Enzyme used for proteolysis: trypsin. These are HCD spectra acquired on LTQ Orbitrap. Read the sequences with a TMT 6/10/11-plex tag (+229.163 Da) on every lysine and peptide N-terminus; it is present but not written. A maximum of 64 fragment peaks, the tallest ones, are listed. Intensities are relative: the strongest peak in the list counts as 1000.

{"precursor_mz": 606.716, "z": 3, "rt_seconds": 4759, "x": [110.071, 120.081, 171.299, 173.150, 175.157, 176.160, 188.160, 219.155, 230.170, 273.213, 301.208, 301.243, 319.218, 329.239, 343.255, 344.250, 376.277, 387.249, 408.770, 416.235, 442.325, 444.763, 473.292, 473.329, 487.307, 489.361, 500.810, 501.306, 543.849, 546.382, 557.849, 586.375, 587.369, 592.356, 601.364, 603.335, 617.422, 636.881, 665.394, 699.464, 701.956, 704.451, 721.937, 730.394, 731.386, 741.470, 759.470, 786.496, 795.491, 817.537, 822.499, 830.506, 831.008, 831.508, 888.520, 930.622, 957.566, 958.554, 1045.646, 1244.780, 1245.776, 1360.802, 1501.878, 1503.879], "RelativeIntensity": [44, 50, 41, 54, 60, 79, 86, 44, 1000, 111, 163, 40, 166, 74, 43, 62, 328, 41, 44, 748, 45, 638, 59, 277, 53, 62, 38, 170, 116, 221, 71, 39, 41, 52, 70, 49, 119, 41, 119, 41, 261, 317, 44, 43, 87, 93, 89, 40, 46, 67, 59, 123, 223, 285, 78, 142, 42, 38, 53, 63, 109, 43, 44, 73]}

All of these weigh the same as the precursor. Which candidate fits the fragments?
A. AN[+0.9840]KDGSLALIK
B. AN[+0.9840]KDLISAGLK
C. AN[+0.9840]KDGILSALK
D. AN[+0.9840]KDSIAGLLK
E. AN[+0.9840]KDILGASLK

The answer is B, AN[+0.9840]KDLISAGLK. The matched b and y ions number 13 for A, 21 for B, 13 for C, 13 for D and 17 for E.

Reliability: 99%
Peak assignments: {"376.277": "y1", "489.361": "y2", "546.382": "y3", "617.422": "y4", "704.451": "y5", "817.537": "y6", "930.622": "y7", "1045.646": "y8", "701.956": "y9 2+", "759.470": "y10 2+", "301.208": "b1", "416.235": "b2", "387.249": "b3 2+", "888.520": "b4", "444.763": "b4 2+", "501.306": "b5 2+", "557.849": "b6 2+", "601.364": "b7 2+", "636.881": "b8 2+", "665.394": "b9 2+", "721.937": "b10 2+", "592.356": "b7-H2O 2+", "273.213": "a1", "473.292": "internal N[+0.9840]K", "586.375": "internal KDL", "699.464": "internal KDLI", "230.170": "whole tag"}